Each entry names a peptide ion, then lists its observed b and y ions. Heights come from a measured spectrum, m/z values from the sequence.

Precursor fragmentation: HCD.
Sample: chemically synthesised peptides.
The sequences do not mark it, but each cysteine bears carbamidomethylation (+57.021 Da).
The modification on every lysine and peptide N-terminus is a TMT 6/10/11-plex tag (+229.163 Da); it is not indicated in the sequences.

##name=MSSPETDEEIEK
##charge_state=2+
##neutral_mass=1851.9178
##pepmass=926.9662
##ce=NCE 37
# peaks
peak 376.276 / 100 "y(1)"
peak 448.243 / 83 "b(2)"
peak 535.275 / 83 "b(3)"
peak 361.211 / 79 "b(1)"
peak 977.445 / 65 "b(7)"
peak 505.318 / 59 "y(2)"
peak 876.488 / 53 "y(5)"
peak 618.402 / 50 "y(3)"
peak 1235.530 / 50 "b(9)"
peak 1318.658 / 43 "y(9)"
peak 761.370 / 34 "b(5)"
peak 747.445 / 28 "y(4)"
peak 1092.562 / 26 "y(7)"
peak 1106.487 / 24 "b(8)"
peak 862.418 / 21 "b(6)"
peak 991.515 / 21 "y(6)"
peak 1492.722 / 20 "y(11)"
peak 1477.657 / 15 "b(11)"
peak 1348.614 / 13 "b(10)"
peak 1405.690 / 13 "y(10)"
peak 1221.605 / 6 "y(8)"
peak 703.348 / 2 "y(10)^2"
//

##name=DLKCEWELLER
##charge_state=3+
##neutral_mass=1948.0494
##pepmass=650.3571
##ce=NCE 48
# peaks
peak 175.119 / 100 "y(1)"
peak 345.197 / 97 "b(1)"
peak 552.810 / 29 "b(5)^2"
peak 458.281 / 27 "b(2)"
peak 530.330 / 20 "y(4)"
peak 408.273 / 16 "b(3)^2"
peak 488.289 / 14 "b(4)^2"
peak 845.452 / 12 "y(6)"
peak 304.162 / 11 "y(2)"
peak 417.246 / 9 "y(3)"
peak 659.372 / 9 "y(5)"
peak 645.849 / 6 "b(6)^2"
peak 710.371 / 5 "b(7)^2"
peak 1134.525 / 5 "y(8)"
peak 974.494 / 4 "y(7)"
peak 746.395 / 3 "y(9)^2"
peak 815.539 / 2 "b(3)"
//

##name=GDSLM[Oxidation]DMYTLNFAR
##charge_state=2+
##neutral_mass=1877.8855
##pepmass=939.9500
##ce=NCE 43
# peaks
peak 402.219 / 100 "b(2)"
peak 175.119 / 72 "y(1)"
peak 602.335 / 60 "b(4)"
peak 489.251 / 58 "b(3)"
peak 620.352 / 32 "y(5)"
peak 287.192 / 21 "b(1)"
peak 1015.503 / 16 "y(8)"
peak 246.156 / 14 "y(2)"
peak 393.224 / 14 "y(3)"
peak 507.267 / 12 "y(4)"
peak 884.462 / 11 "y(7)"
peak 721.399 / 9 "y(6)"
peak 864.397 / 7 "b(6)"
peak 995.438 / 5 "b(7)"
peak 1130.530 / 4 "y(9)"
peak 749.370 / 2 "b(5)"
//

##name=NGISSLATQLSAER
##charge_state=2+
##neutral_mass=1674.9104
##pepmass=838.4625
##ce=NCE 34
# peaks
peak 175.119 / 100 "y(1)"
peak 344.213 / 79 "b(1)"
peak 1162.606 / 70 "y(11)"
peak 514.319 / 65 "b(3)"
peak 401.235 / 59 "b(2)"
peak 1332.712 / 51 "y(13)"
peak 872.504 / 47 "b(7)"
peak 801.467 / 40 "b(6)"
peak 875.458 / 32 "y(8)"
peak 601.351 / 29 "b(4)"
peak 688.383 / 29 "b(5)"
peak 1075.574 / 25 "y(10)"
peak 1101.610 / 22 "b(9)"
peak 804.421 / 20 "y(7)"
peak 1501.806 / 19 "b(13)"
peak 462.231 / 18 "y(4)"
peak 973.552 / 17 "b(8)"
peak 1214.694 / 17 "b(10)"
peak 988.542 / 14 "y(9)"
peak 1275.690 / 12 "y(12)"
peak 375.199 / 10 "y(3)"
peak 703.373 / 8 "y(6)"
peak 1301.726 / 8 "b(11)"
peak 304.162 / 7 "y(2)"
peak 575.315 / 7 "y(5)"
//

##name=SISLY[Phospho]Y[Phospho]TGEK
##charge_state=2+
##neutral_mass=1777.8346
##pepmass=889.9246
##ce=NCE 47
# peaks
peak 317.202 / 100 "b(1)"
peak 517.318 / 47 "b(3)"
peak 376.276 / 43 "y(1)"
peak 430.286 / 35 "b(2)"
peak 630.402 / 19 "b(4)"
peak 562.340 / 16 "y(3)"
peak 663.387 / 12 "y(4)"
peak 505.318 / 6 "y(2)"
peak 873.432 / 5 "b(5)"
peak 906.417 / 2 "y(5)"
//

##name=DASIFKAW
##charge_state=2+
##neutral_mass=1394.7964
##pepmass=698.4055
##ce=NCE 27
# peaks
peak 596.361 / 100 "b(7)^2"
peak 560.842 / 74 "b(6)^2"
peak 345.197 / 48 "b(1)"
peak 780.461 / 42 "y(4)"
peak 1051.614 / 42 "y(7)"
peak 616.350 / 34 "b(4)"
peak 980.577 / 34 "y(6)"
peak 503.266 / 24 "b(3)"
peak 763.419 / 23 "b(5)"
peak 416.234 / 21 "b(2)"
peak 633.392 / 17 "y(3)"
peak 893.545 / 16 "y(5)"
//

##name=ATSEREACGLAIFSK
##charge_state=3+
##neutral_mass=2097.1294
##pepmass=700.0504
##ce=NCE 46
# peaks
peak 463.308 / 100 "y(2)"
peak 610.376 / 84 "y(3)"
peak 376.276 / 78 "y(1)"
peak 301.207 / 59 "b(1)"
peak 618.330 / 59 "b(4)"
peak 596.285 / 49 "b(9)^2"
peak 652.827 / 47 "b(10)^2"
peak 402.255 / 43 "b(2)"
peak 489.287 / 40 "b(3)"
peak 688.346 / 32 "b(11)^2"
peak 723.460 / 23 "y(4)"
peak 794.497 / 18 "y(5)"
peak 387.719 / 17 "b(5)^2"
peak 452.240 / 13 "b(6)^2"
peak 1191.562 / 12 "b(9)"
peak 567.774 / 11 "b(8)^2"
peak 1304.647 / 9 "b(10)"
peak 1375.684 / 7 "b(11)"
peak 487.759 / 4 "b(7)^2"
peak 744.888 / 4 "b(12)^2"
peak 774.431 / 4 "b(5)"
peak 964.603 / 4 "y(7)"
peak 903.473 / 3 "b(6)"
peak 974.510 / 3 "b(7)"
peak 740.911 / 2 "y(11)^2"
peak 907.581 / 2 "y(6)"
peak 1124.634 / 2 "y(8)"
peak 1134.541 / 2 "b(8)"
peak 805.432 / 1 "y(12)^2"
peak 818.422 / 1 "b(13)^2"
peak 1324.713 / 1 "y(10)"
peak 1609.857 / 1 "y(12)"
//

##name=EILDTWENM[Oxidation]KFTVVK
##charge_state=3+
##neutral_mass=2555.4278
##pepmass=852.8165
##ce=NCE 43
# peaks
peak 359.213 / 100 "b(1)"
peak 376.276 / 67 "y(1)"
peak 700.408 / 65 "b(4)"
peak 472.297 / 50 "b(2)"
peak 475.344 / 29 "y(2)"
peak 585.381 / 21 "b(3)"
peak 574.413 / 19 "y(3)"
peak 801.456 / 18 "b(5)"
peak 675.460 / 16 "y(4)"
peak 822.529 / 12 "y(5)"
peak 1116.578 / 8 "b(7)"
peak 590.397 / 6 "y(6)^2"
peak 987.535 / 6 "b(6)"
peak 1230.620 / 3 "b(8)"
//

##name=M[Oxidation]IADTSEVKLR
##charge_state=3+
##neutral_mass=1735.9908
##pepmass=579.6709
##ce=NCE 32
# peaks
peak 531.329 / 100 "y(7)^2"
peak 175.119 / 14 "y(1)"
peak 372.768 / 14 "y(4)^2"
peak 676.354 / 14 "b(4)"
peak 680.904 / 7 "y(10)^2"
//

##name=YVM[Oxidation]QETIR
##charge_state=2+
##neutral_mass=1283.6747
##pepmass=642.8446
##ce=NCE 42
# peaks
peak 175.119 / 100 "y(1)"
peak 393.234 / 59 "b(1)"
peak 492.302 / 45 "b(2)"
peak 389.251 / 30 "y(3)"
peak 288.203 / 15 "y(2)"
peak 646.352 / 11 "y(5)"
peak 639.337 / 9 "b(3)"
peak 518.293 / 5 "y(4)"
peak 767.396 / 3 "b(4)"
peak 896.439 / 2 "b(5)"
//